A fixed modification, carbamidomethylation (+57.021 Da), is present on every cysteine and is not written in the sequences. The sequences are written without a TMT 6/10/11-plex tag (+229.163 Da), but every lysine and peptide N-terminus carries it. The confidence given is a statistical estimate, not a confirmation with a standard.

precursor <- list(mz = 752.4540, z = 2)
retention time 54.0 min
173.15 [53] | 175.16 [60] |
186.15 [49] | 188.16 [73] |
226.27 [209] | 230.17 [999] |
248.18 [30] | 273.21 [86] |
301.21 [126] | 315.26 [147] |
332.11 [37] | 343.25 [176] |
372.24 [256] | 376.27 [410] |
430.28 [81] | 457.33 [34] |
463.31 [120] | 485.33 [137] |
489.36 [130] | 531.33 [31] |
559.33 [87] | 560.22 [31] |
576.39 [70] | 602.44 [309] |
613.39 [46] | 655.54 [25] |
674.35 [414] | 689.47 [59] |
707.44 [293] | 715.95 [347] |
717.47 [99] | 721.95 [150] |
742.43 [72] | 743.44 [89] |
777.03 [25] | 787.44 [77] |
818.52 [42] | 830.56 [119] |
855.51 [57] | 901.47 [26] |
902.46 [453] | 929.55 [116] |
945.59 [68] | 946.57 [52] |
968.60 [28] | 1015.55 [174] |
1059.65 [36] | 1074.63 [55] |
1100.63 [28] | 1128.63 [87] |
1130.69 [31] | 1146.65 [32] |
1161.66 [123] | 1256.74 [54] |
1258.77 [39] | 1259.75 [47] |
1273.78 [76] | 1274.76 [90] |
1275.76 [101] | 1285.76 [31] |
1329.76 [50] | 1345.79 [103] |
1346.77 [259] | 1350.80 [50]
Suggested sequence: LSEDIDLLK
Match probability: 99%
PTMs: only the fixed ones | Formula: C62[13C]8H120N12[15N]2O21 | Calculated mass: 1502.8962 Da | Intensity explained: 53% | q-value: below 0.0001 | Source protein: Centromere/kinetochore protein zw10 homolog (ZW10, O43264) | Organism: Homo sapiens | Residues whose order the peaks leave open: none
Matched peaks: 376.27 is y1, 489.36 is y2, 602.44 is y3, 717.47 is y4, 830.56 is y5, 945.59 is y6, 1074.63 is y7, 1161.66 is y8, 343.25 is b1, 430.28 is b2, 559.33 is b3, 674.35 is b4, 787.44 is b5, 902.46 is b6, 1015.55 is b7, 1128.63 is b8, 315.26 is a1, 531.33 is a3, 743.44 is prec-H2O++, 332.11 is int. SED, 230.17 is intact tag

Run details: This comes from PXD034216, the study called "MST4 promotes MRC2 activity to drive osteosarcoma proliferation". Derived from Homo sapiens. Sample conditions: strain: SaOS-2; material: osteosarcoma cells; tmt mix: MST4 overexpression and empty vector control, three replicates each. The enzyme used for digestion was trypsin. For these measurements the instrument was Orbitrap Fusion and fragmentation was done by HCD.